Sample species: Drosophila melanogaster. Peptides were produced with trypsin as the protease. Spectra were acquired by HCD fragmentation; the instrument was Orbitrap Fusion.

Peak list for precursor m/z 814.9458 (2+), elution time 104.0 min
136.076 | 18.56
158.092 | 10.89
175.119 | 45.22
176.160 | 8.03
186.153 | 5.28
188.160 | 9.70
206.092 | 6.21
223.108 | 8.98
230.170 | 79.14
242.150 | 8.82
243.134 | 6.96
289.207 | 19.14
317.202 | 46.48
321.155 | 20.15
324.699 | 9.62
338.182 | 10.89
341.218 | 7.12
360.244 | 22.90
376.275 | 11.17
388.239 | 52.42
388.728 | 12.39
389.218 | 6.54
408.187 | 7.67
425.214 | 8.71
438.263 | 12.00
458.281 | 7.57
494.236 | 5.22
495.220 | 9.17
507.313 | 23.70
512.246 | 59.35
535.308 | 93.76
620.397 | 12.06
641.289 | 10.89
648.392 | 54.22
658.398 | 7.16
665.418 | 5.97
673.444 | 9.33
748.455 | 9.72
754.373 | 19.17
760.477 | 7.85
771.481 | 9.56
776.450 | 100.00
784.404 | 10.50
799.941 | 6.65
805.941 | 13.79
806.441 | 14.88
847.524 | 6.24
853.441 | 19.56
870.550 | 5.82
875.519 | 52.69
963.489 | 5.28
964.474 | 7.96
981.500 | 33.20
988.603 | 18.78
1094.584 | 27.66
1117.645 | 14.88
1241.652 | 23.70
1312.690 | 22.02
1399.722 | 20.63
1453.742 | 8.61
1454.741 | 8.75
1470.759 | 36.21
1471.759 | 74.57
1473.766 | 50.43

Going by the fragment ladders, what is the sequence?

Precursor neutral mass is 1627.877 Da (m/z 814.9458, charge state 2+).

y series, read from the C-terminus, starting from water plus a proton (19.018):
y1 175.119: +156.101 = R
y2 338.182: +163.063 = Y
y3 425.214: +87.032 = S
y4 512.246: +87.032 = S
y5 641.289: +129.043 = E
y6 754.373: +113.084 = L/I
y7 853.441: +99.068 = V
y8 981.500: +128.059 = Q
y9 1094.584: +113.084 = L/I
y10 1241.652: +147.068 = F
y11 1312.690: +71.038 = A
From the final y ion to the whole peptide (MH+): 316.19 = S with the terminal +229.16

From a start of one proton (1.007), the b ions read from the N-terminal end:
b1 317.202: +316.195 = S with the terminal +229.16
b2 388.239: +71.037 = A
b3 535.308: +147.069 = F
b4 648.392: +113.084 = L/I
b5 776.450: +128.058 = Q
b6 875.519: +99.069 = V
b7 988.603: +113.084 = L/I
b8 1117.645: +129.042 = E

Matched peptide: (+229.16)-SAFIQVLESSYR. Calculated mass: 1627.877 Da. The mass differences alone cannot distinguish L from I.

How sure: 99%
Identified fragments:
immonium Y	136.076
y1-NH3	158.092
y1	175.119
cleaved tag	230.170
internal IQ	242.150
internal LE	243.134
a1	289.207
b1	317.202
y2-NH3	321.155
y2	338.182
internal IQV	341.218
a2	360.244
b2	388.239
internal FIQ	389.218
y3-NH3	408.187
y3	425.214
y4-H2O	494.236
y4-NH3	495.220
a3	507.313
y4	512.246
b3	535.308
a4	620.397
y5	641.289
b4	648.392
a5	748.455
y6	754.373
b5	776.450
precursor-H2O^2	805.941
precursor-H2O^2 iso1	806.441
a6	847.524
y7	853.441
b6	875.519
y8-H2O	963.489
y8-NH3	964.474
y8	981.500
b7	988.603
y9	1094.584
b8	1117.645
y10	1241.652
y11	1312.690